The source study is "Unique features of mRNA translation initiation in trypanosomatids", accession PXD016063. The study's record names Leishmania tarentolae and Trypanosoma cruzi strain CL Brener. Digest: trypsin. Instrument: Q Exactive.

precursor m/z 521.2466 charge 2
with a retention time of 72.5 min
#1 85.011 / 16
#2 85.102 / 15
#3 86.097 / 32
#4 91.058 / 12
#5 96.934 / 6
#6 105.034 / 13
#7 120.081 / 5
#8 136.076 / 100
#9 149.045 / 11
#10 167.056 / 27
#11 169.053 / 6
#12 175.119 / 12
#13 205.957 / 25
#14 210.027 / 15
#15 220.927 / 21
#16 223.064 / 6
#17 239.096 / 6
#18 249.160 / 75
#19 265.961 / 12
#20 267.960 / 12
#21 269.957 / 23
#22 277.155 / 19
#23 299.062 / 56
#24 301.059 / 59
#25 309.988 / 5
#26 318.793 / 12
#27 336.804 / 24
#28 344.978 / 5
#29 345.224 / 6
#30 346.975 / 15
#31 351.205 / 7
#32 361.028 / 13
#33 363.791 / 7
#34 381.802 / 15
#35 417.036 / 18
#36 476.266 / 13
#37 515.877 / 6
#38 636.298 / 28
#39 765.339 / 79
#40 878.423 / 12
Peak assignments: 175.119 -> y(1), 345.224 -> y(3), 476.266 -> y(4), 636.298 -> y(5), 765.339 -> y(6), 878.423 -> y(7), 277.155 -> b(2), 249.160 -> a(2), 86.097 -> imm. L/I, 136.076 -> imm. Y
Likeliest peptide: YLEC(+57.02)MAVR (confident)
Mods: carbamidomethylation on C4; Chemical formula: C44H72N12O13S2; Monoisotopic mass: 1040.4783 Da; Matched intensity: 44%; Bond coverage: 6 of 7; Observed mass: 1040.479 Da